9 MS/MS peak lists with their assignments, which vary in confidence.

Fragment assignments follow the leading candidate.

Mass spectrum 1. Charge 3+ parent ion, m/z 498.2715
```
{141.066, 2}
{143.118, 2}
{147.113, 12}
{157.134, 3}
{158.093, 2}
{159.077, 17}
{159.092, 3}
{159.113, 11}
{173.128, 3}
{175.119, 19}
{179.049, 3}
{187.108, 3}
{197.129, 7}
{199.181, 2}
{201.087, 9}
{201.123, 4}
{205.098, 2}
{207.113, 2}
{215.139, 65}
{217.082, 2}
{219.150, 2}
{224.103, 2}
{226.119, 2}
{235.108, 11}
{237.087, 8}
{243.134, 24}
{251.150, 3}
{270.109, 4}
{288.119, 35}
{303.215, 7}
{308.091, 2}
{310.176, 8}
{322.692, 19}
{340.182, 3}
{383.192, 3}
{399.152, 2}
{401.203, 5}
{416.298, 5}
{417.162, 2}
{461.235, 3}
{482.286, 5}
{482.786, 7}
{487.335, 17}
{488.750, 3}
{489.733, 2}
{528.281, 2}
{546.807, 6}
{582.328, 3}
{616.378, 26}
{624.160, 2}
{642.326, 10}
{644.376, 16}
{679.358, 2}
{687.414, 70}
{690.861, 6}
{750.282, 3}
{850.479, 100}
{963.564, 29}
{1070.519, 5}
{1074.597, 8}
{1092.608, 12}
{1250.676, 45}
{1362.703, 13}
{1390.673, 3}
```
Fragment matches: {"175.12": "y1 +R", "303.22": "y2 +K", "416.30": "y3 +I", "487.34": "y4 +A", "616.38": "y5 +E", "687.41": "y6 +A", "850.48": "y7 +Y", "963.56": "y8 +L", "482.29": "y8²⁺", "1092.61": "y9 +E", "546.81": "y9²⁺", "582.33": "y10²⁺ +A", "1250.68": "y11 +S", "243.13": "b2 +LE", "401.20": "b4 +SA", "158.09": "y1-NH3", "1074.60": "y9-H2O", "1362.70": "y12-NH3", "383.19": "b4-H2O", "215.14": "a2", "141.07": "int(SA-H2O)", "159.08": "int(SA)", "201.09": "int(AE)", "207.11": "int(YA-CO)", "217.08": "int(ES)", "235.11": "int(YA)", "270.11": "int(ESA-H2O)", "288.12": "int(ESA)", "417.16": "int(ESAE)"}
Top candidate: LESAELYAEAIKR (0.99)

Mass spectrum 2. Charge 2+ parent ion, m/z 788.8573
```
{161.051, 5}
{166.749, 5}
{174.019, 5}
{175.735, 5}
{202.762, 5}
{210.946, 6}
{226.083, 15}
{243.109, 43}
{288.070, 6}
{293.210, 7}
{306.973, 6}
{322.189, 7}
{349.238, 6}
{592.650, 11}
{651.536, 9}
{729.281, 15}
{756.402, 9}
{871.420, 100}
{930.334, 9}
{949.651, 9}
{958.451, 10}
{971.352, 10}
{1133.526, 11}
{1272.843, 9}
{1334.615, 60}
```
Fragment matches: {"871.42": "y8", "958.45": "y9 +S", "1334.62": "y13", "243.11": "b2 +NQ", "226.08": "b2-NH3"}
Top candidate: NQTTSSSPPSDNVDK (0.60)

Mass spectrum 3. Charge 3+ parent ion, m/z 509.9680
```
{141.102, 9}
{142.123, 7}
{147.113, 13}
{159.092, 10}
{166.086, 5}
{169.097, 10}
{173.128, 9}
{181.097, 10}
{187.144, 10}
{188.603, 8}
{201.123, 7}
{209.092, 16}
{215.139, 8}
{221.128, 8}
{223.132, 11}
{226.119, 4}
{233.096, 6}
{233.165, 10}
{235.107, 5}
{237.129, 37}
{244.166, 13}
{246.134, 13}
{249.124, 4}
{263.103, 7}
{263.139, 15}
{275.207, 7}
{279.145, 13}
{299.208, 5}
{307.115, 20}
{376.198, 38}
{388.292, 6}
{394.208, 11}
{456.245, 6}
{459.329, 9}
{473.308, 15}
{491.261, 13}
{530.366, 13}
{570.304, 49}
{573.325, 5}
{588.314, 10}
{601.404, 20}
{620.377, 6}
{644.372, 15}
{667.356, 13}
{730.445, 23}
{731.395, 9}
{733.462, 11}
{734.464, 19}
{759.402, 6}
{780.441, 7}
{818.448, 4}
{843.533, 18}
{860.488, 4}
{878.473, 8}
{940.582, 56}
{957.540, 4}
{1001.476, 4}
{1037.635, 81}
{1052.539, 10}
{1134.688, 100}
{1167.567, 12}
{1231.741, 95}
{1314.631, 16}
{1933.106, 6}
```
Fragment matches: {"147.11": "y1 +K", "275.21": "y2 +K", "388.29": "y3 +L", "459.33": "y4 +A", "530.37": "y5 +A", "601.40": "y6 +A", "730.45": "y7 +E", "843.53": "y8 +L", "940.58": "y9 +P", "1037.64": "y10 +P", "1134.69": "y11 +P", "1231.74": "y12 +P", "226.12": "b2 +QP", "394.21": "b4 +AP", "491.26": "b5 +P", "588.31": "b6 +P", "209.09": "b2-NH3", "279.15": "b3-H2O", "376.20": "b4-H2O", "570.30": "b6-H2O", "667.36": "b7-H2O", "780.44": "b8-H2O", "1052.54": "b11-NH3", "141.10": "int(PA-CO)", "169.10": "int(PA)"}
Top candidate: QPAPPPPLEAAALKK (0.99)

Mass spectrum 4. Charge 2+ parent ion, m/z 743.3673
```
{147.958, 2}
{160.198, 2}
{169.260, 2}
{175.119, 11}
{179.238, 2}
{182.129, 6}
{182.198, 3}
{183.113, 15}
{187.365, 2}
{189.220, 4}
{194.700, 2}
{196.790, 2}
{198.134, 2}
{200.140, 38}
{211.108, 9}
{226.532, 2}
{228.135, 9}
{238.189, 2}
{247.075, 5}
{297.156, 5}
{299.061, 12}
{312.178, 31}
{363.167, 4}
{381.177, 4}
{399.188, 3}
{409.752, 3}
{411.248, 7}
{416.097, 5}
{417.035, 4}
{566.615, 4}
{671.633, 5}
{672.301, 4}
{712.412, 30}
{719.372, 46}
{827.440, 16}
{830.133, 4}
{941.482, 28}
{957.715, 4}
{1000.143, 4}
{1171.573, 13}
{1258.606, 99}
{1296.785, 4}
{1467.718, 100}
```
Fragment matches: {"175.12": "y1 +R", "312.18": "y2 +H", "411.25": "y3 +V", "712.41": "y6 +STL", "827.44": "y7 +D", "941.48": "y8 +N", "1171.57": "y10 +TE", "1258.61": "y11 +S", "228.14": "b2 +QV", "211.11": "b2-NH3", "297.16": "b3-H2O", "399.19": "b4-NH3", "200.14": "a2"}
Top candidate: QVSTENDSTLVHR (0.99)

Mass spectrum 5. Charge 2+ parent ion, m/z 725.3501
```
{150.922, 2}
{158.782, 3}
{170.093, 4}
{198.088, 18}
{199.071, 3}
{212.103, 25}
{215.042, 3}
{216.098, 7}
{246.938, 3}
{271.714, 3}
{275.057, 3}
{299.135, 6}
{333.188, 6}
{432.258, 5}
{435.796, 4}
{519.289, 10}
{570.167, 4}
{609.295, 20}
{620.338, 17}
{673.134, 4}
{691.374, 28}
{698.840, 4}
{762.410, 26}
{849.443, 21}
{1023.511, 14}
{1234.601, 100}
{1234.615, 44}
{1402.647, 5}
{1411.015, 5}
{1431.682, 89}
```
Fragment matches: {"333.19": "y3 +ASR", "432.26": "y4 +V", "519.29": "y5 +S", "620.34": "y6 +T", "691.37": "y7 +A", "762.41": "y8 +A", "849.44": "y9 +S", "1023.51": "y11 +SS", "1234.60": "y13 +PN", "216.10": "b2 +QS", "609.30": "y13-NH3²⁺", "198.09": "b2-H2O", "199.07": "b2-NH3", "212.10": "int(PN)", "299.14": "int(SPN)"}
Top candidate: QSPNSSSAATSVASR (0.99)

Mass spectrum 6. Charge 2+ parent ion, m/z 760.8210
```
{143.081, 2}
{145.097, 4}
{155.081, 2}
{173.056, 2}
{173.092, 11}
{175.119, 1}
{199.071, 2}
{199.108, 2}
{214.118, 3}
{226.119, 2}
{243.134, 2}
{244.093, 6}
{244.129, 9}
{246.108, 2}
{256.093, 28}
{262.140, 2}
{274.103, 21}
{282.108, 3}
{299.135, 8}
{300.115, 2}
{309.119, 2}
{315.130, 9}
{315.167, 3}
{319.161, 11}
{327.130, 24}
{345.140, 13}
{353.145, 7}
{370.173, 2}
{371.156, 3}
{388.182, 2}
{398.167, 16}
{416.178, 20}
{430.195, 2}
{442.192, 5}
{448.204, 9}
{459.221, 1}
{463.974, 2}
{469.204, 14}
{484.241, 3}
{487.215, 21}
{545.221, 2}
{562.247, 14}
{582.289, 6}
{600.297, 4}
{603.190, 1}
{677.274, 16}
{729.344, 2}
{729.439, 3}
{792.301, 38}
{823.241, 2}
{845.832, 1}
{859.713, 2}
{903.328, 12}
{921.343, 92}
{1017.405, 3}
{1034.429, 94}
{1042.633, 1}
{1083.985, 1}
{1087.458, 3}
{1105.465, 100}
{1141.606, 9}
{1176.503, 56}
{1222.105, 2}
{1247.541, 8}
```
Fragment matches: {"262.14": "y2 +DK", "319.16": "y3 +G", "448.20": "y4 +E", "562.25": "y5 +N", "677.27": "y6 +D", "792.30": "y7 +D", "921.34": "y8 +E", "1034.43": "y9 +L", "1105.47": "y10 +A", "1176.50": "y11 +A", "1247.54": "y12 +A", "173.06": "b2 +GD", "274.10": "b3 +T", "345.14": "b4 +A", "416.18": "b5 +A", "487.22": "b6 +A", "600.30": "b7 +L", "729.34": "b8 +E", "244.13": "y2-H2O", "430.20": "y4-H2O", "545.22": "y5-NH3", "903.33": "y8-H2O", "1017.41": "y9-NH3", "1087.46": "y10-H2O", "256.09": "b3-H2O", "327.13": "b4-H2O", "398.17": "b5-H2O", "469.20": "b6-H2O", "582.29": "b7-H2O", "246.11": "a3", "388.18": "a5", "459.22": "a6", "143.08": "int(AA)", "145.10": "int(TA-CO)", "155.08": "int(TA-H2O)", "173.09": "int(TA)", "214.12": "int(AAA)", "243.13": "int(LE)", "244.09": "int(NE)", "315.17": "int(TAAA)"}
Top candidate: GDTAAALEDDNEGDK (0.99)

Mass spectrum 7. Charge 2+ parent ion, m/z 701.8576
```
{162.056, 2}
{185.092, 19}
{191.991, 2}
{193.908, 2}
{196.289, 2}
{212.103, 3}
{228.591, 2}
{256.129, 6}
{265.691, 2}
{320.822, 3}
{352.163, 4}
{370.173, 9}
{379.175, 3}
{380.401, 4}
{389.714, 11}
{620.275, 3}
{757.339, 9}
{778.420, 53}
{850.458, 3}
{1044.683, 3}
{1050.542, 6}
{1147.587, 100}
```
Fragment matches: {"778.42": "y8", "389.71": "y8²⁺", "1050.54": "y12", "1147.59": "y13 +P", "185.09": "b2 +[+42.0106]-AA", "256.13": "b3 +A", "212.10": "int(PGG)", "370.17": "int(PGGSA)"}
Top candidate: [+42.0106]-AAAPGGSAPPAGPSPR (0.90)

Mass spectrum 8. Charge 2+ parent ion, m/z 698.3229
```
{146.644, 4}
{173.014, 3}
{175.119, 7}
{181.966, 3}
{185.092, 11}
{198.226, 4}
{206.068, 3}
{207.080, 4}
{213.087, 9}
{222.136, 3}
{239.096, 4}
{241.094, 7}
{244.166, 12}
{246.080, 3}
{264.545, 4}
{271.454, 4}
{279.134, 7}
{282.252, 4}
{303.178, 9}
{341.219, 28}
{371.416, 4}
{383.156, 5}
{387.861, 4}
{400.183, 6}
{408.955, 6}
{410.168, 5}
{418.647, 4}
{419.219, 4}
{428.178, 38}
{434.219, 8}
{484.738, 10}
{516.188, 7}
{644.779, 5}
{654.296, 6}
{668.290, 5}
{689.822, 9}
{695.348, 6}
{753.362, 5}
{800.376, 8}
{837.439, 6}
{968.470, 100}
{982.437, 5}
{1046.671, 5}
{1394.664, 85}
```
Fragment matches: {"244.17": "y2 +PK", "341.22": "y3 +P", "800.38": "y8", "968.47": "y10 +PA", "484.74": "y10²⁺", "213.09": "b2 +DP", "428.18": "b5 +GGT", "410.17": "b5-H2O", "185.09": "a2", "400.18": "a5"}
Top candidate: DPGGTPAGGTDEPPK (0.90)

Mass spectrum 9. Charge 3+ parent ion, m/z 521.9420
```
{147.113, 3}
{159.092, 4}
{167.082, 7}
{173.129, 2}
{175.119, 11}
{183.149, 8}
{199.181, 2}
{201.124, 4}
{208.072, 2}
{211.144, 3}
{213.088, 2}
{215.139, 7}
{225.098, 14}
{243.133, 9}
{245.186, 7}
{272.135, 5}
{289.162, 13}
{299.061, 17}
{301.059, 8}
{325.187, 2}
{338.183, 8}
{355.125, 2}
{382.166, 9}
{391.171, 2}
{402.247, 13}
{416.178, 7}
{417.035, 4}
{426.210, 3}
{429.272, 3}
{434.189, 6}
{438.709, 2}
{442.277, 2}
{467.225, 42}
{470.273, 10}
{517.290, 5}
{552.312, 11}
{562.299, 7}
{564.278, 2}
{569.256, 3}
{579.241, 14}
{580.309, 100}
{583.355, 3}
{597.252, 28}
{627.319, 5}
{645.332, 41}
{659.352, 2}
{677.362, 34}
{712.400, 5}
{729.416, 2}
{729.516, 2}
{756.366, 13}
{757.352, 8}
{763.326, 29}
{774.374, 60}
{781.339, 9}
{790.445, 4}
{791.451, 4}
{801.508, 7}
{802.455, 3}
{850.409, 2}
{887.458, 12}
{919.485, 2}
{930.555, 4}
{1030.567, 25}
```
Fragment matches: {"175.12": "y1 +R", "289.16": "y2 +N", "402.25": "y3 +L", "645.33": "y5 +EN", "774.37": "y6 +E", "887.46": "y7 +L", "225.10": "b2 +SH", "338.18": "b3 +L", "467.23": "b4 +E", "580.31": "b5 +L", "677.36": "b6 +P", "790.45": "b7 +L", "919.49": "b8 +E", "272.14": "y2-NH3", "627.32": "y5-H2O", "756.37": "y6-H2O", "757.35": "y6-NH3", "562.30": "b5-H2O", "659.35": "b6-H2O", "552.31": "a5", "183.15": "int(LP-CO)", "211.14": "int(LP)", "215.14": "int(LE-CO)", "243.13": "int(LE)"}
Top candidate: SHLELPLEENLNR (0.99)

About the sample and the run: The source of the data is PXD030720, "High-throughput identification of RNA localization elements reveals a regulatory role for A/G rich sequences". Sample: Mus musculus. Proteolysis was carried out with trypsin. The data come from Q Exactive HF. The peak lists were processed by MaxQuant, which moves fragments of known charge to their 1+ m/z.